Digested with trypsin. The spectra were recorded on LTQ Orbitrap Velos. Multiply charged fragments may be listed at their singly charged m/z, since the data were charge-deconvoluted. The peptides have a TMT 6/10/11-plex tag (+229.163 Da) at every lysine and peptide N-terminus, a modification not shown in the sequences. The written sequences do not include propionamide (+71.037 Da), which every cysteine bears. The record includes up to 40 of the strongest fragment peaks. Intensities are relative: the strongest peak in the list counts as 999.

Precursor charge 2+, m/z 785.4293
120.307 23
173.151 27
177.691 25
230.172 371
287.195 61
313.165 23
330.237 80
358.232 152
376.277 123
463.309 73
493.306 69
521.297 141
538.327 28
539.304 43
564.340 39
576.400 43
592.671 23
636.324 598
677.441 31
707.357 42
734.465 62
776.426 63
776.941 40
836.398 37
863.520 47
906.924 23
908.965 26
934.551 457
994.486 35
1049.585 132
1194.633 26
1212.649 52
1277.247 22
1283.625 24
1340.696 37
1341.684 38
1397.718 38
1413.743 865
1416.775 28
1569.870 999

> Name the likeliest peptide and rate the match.
GAYDAQ(deam)GTLSK, 0.99

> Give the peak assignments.
1569.870	p
636.324	b4
934.551	y7
230.172	tag ion
358.232	b2
521.297	b3
1049.585	y8
376.277	y1
330.237	a2
463.309	y2
493.306	a3
776.426	p-H2O++
734.465	y5
287.195	b1
1212.649	y9
863.520	y6
576.400	y3
707.357	b5
836.398	b6
994.486	b8
677.441	y4
1194.633	y9-H2O

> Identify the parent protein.
Isoform 4 of Myelin basic protein (Mbp, P04370-4), residues 167 to 177 (shared; other genes: 1).

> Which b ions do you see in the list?
b1, b2, b3, b4, b5, b6 and b8.

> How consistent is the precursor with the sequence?
A theoretical m/z of 785.4299 puts the error at -0.7 ppm.

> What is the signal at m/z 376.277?
m/z 376.277 corresponds to y1, i.e. the last residue (K), charge 1+.